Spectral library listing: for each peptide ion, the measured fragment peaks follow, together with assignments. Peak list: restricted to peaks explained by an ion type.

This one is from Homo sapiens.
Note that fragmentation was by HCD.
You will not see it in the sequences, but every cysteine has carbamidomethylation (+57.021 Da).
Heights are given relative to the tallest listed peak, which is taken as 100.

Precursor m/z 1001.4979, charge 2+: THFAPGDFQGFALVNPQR
101.072 | 4 immonium Q
110.072 | 18 immonium H
120.082 | 22 immonium F
141.103 | 4 AP-CO internal
169.098 | 7 AP internal
175.120 | 20 y1
186.088 | 12 QG internal
186.125 | 3 VN-CO internal
212.103 | 7 NP internal
214.119 | 31 VN internal
239.115 | 79 b2
285.138 | 3 HF internal
368.173 | 3 b3-H2O
386.183 | 87 b3
400.231 | 12 y3
429.224 | 4 a4
457.220 | 53 b4
514.275 | 13 y4
613.340 | 3 y5
726.328 | 4 b7
773.396 | 12 y14^2
773.896 | 13 y14^2 isotope
797.461 | 8 y7
873.394 | 3 b8
992.498 | 3 prec-H2O^2
1129.617 | 4 y10
1276.689 | 18 y11
1471.707 | 6 b14-NH3
1545.786 | 100 y14
1616.821 | 20 y15
1763.893 | 20 y16
Estimated confidence: high, 99%

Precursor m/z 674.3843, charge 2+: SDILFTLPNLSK
120.082 | 3 immonium F
129.103 | 2 y1-H2O
147.114 | 5 y1
199.181 | 9 IL-CO internal
201.124 | 2 LS internal
203.067 | 13 b2
212.103 | 10 PN internal
227.176 | 7 IL internal
234.146 | 8 y2
288.156 | 4 a3
316.151 | 83 b3
325.188 | 11 LPN internal
347.227 | 2 y3
412.220 | 4 PNLS internal
429.235 | 18 b4
508.300 | 3 y9-NH3^2
540.318 | 3 y5-H2O
541.305 | 3 y5-NH3
558.326 | 100 y5
671.412 | 26 y6
754.442 | 4 y7-H2O
755.435 | 3 y7-NH3
772.458 | 63 y7
901.516 | 12 y8-H2O
919.530 | 86 y8
1032.619 | 32 y9
1145.688 | 10 y10
Estimated confidence: high, 99%

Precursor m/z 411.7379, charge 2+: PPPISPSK
129.102 | 9 y1-H2O
130.086 | 5 y1-NH3
147.112 | 10 y1
167.117 | 8 a2
183.149 | 4 PI-CO internal
185.091 | 2 SP internal
195.112 | 10 b2
211.143 | 2 PI internal
216.134 | 2 y2-H2O
234.143 | 4 y2
298.175 | 5 PIS internal
305.680 | 2 y6-H2O^2
308.196 | 2 PPI internal
313.185 | 3 y3-H2O
314.686 | 20 y6^2
331.196 | 19 y3
354.207 | 5 y7-H2O^2
363.212 | 100 y7^2
395.228 | 7 PPIS internal
400.217 | 2 y4-H2O
402.733 | 2 prec-H2O^2
405.249 | 2 b4
418.228 | 16 y4
474.271 | 4 b5-H2O
492.280 | 6 b5
531.312 | 5 y5
579.310 | 7 PPISPS internal
610.356 | 4 y6-H2O
628.365 | 75 y6
676.367 | 3 b7
725.416 | 52 y7
Estimated confidence: high, 99%